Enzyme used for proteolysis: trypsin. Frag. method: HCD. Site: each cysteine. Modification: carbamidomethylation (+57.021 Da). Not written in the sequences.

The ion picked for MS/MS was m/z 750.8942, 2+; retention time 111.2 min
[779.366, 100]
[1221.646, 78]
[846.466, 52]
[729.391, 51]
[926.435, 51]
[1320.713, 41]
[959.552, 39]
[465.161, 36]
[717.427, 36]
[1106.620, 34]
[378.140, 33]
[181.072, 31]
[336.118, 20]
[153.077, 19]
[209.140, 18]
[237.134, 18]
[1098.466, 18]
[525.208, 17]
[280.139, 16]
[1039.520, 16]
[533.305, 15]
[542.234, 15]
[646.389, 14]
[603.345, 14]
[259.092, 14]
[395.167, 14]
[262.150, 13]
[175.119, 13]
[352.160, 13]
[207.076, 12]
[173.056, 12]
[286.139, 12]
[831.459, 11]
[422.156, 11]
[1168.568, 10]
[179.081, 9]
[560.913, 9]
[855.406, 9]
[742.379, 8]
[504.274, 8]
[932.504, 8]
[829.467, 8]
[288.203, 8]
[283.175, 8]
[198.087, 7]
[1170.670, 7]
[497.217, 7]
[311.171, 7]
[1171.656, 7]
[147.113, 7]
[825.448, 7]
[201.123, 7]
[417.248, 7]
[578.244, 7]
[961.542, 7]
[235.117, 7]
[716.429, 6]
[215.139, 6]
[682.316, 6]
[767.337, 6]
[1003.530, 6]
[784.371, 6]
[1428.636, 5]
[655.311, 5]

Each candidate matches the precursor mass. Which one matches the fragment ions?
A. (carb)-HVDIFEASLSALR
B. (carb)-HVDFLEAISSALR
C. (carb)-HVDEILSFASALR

(carb)-HVDFLEAISSALR (B). b and y ions with a match: 14 for A, 16 for B and 8 for C.

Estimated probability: 99%
Peak annotations: 1221.646 [y11], 846.466 [y8], 1320.713 [y12], 959.552 [y9], 717.427 [y7], 1106.620 [y10], 181.072 [b1], 153.077 [a1], 280.139 [b2], 533.305 [y5], 542.234 [b4], 646.389 [y6], 395.167 [b3], 175.119 [y1], 855.406 [b7], 742.379 [p-NH3 2+], 288.203 [y2], 201.123 [int IS], 784.371 [b6]